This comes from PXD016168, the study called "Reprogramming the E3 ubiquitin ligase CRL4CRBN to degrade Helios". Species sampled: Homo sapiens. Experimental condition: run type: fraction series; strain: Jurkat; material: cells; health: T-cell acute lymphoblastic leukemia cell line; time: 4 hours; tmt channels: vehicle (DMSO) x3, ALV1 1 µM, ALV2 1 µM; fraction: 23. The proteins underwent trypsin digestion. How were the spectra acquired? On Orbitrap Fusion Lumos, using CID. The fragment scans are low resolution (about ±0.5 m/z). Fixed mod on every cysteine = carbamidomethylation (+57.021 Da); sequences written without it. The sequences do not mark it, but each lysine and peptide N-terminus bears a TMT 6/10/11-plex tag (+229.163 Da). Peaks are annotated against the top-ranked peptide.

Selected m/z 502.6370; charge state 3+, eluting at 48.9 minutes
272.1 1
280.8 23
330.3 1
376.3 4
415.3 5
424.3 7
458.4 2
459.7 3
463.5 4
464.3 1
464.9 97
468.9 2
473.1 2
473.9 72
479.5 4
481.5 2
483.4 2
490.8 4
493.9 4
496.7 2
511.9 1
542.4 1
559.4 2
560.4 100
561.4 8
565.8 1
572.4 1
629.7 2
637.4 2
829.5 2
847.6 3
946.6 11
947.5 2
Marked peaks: 280.8 -> y3(2+), 376.3 -> y1, 415.3 -> b6-H2O(2+), 424.3 -> b6(2+), 463.5 -> y2, 464.3 -> y2 M+1, 464.9 -> b7-H2O(2+), 473.9 -> b7(2+), 479.5 -> y7-H2O(2+), 496.7 -> prec-H2O(3+), 560.4 -> y3, 561.4 -> y3 M+1, 829.5 -> b6-H2O, 847.6 -> b6, 946.6 -> b7, 947.5 -> b7 M+1
Assignment: STLSQTVPSK (highly likely)
Elemental formula: C60[13C]8H118N14[15N]2O21; Precursor mass error: +1.7 ppm; Bond coverage: 4 of 9; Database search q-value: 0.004; Source protein: Anillin (ANLN, Q9NQW6); Protein positions: 336-345; Order not fixed by the main ion series: S1-T6